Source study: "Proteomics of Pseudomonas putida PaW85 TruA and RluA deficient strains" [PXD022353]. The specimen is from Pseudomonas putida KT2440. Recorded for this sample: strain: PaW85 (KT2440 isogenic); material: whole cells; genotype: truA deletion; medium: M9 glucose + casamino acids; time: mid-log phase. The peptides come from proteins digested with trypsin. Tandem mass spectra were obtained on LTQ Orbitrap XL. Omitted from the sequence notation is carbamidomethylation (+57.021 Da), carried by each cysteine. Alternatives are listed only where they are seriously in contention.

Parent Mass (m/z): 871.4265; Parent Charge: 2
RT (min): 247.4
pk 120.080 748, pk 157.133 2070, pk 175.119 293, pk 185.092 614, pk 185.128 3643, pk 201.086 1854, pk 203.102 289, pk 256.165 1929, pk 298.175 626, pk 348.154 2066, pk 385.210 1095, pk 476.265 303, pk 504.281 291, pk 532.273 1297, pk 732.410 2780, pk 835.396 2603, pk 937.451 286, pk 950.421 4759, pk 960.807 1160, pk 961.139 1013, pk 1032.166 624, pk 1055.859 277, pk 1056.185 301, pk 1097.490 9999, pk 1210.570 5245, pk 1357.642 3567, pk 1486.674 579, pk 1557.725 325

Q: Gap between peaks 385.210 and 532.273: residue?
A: The observed gap, 147.063, agrees with the residue mass of phenylalanine (F), 147.068.

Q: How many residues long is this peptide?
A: A total of 15 residues.

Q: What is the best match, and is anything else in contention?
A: ALAEFLFDTEEAMVR (confident, 99%)

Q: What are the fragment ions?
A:
175.119: y1+
476.265: y4+
835.396: y7+
950.421: y8+
1097.490: y9+
1210.570: y10+
1357.642: y11+
1486.674: y12+
1557.725: y13+
185.128: b2+
256.165: b3+
385.210: b4+
532.273: b5+
157.133: a2+
504.281: a5+
201.086: internal AE
348.154: internal AEF
120.080: immonium F